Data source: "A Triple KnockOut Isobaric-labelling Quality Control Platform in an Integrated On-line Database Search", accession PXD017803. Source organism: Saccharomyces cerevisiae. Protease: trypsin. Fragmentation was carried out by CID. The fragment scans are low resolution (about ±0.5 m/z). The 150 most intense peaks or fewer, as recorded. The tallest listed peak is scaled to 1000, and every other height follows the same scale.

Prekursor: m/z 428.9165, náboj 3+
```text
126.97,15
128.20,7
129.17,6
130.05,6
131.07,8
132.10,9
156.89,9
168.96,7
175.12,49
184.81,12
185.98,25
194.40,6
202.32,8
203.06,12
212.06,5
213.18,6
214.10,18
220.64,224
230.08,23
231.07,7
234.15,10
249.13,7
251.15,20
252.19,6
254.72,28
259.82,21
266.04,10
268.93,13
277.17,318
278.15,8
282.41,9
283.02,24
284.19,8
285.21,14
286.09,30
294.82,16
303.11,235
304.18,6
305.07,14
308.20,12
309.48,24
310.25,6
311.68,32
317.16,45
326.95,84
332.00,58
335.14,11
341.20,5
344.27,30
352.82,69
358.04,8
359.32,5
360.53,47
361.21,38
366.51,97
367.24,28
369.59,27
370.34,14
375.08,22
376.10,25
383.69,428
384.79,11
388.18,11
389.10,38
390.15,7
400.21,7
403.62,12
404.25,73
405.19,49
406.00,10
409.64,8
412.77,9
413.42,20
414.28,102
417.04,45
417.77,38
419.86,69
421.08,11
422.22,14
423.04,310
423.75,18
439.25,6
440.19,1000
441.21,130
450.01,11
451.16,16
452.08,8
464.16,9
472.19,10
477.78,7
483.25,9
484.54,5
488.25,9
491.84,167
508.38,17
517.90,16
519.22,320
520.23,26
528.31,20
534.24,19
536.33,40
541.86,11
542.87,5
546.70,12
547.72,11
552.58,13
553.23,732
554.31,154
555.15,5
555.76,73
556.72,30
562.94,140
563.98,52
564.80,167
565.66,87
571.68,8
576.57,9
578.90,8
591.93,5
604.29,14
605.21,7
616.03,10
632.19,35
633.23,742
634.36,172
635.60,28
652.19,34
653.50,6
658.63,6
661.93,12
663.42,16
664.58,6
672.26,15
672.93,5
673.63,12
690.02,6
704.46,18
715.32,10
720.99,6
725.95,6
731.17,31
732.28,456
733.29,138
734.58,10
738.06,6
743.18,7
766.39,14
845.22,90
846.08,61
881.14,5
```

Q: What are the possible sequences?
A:
* (+304.21)-VDNVLHQR (near certain)

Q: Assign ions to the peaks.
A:
y1	175.12
y3++	220.64
y4++	277.17
y2-NH3	286.09
y2	303.11
y5++	326.95
b4++	366.51
y6++	383.69
b1	404.25
b5-H2O++	414.28
y3	440.19
b6++	491.84
b2	519.22
b2 M+1	520.23
y4	553.23
y4 M+1	554.31
b7++	555.76
b3	633.23
b3 M+1	634.36
b4	732.28
b4 M+1	733.29